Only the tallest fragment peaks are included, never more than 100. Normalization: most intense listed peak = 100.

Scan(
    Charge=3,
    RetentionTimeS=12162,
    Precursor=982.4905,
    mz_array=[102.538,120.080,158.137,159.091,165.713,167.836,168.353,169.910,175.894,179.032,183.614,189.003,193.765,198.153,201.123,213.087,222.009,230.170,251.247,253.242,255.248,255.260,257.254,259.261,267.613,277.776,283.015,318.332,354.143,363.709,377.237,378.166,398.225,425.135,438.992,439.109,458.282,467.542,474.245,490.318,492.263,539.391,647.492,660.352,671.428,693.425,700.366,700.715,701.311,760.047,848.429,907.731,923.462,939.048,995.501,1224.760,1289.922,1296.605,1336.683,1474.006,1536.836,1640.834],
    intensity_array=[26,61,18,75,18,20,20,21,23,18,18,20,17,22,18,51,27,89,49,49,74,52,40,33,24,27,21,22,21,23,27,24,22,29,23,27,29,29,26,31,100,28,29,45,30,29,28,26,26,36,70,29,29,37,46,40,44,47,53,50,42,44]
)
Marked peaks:
m/z 120.08: immonium F
m/z 159.09: immonium W
m/z 230.17: whole tag
m/z 377.24: b1
m/z 490.32: y2
m/z 492.26: b2
m/z 660.35: b4
m/z 848.43: b6
m/z 995.50: b7
m/z 1296.61: b9
Possible peptides: {"[+229.1629]-FDPATSFWDISNPDLDEYLNK[+229.1629]": "very likely"}
PTMs: a TMT 6/10/11-plex tag on the N-terminus and a TMT 6/10/11-plex tag on K21 | Elemental formula: C130[13C]8H199N27[15N]2O42 | Theoretical neutral mass: 2944.4536 Da | Precursor mass error: -1.4 ppm | Bond coverage: 7 of 20 | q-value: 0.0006 | Protein: Uncharacterized protein (MGAL_10B000850, A0A8B6FT57) | Protein positions: 301-321 | Taxon: Mytilus galloprovincialis | Neutral mass: 2944.450 Da

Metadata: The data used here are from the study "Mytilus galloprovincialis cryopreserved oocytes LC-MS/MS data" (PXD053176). The material is from Mytilus galloprovincialis. Digestion protease: trypsin. The peptides were measured on LTQ Orbitrap Elite.